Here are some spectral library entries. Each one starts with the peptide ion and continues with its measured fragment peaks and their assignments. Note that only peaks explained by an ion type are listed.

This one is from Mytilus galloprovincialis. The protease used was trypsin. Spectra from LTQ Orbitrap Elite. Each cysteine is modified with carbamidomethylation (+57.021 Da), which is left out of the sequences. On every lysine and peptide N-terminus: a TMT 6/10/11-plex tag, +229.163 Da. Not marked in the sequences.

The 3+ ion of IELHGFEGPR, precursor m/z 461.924
102.054/0.028 (E immonium);
110.071/1.000 (H immonium);
120.081/0.087 (F immonium);
158.092/0.048 (y1-NH3);
175.119/0.105 (y1);
177.102/0.072 (internal GF-CO);
195.088/0.051 (internal HG);
205.097/0.038 (internal GF);
230.170/0.216 (whole tag);
255.145/0.204 (y2-NH3);
272.172/0.027 (y2);
312.167/0.158 (y3-NH3);
315.259/0.167 (a1);
329.193/0.191 (y3);
343.254/0.261 (b1);
390.233/0.028 (b5^2);
444.302/0.133 (a2);
458.236/0.077 (y4);
472.297/0.887 (b2);
557.386/0.152 (a3);
585.381/0.387 (b3);
605.304/0.085 (y5);
662.326/0.562 (y6);
722.440/0.040 (b4);
799.386/0.052 (y7)
Chance of being right: 0.99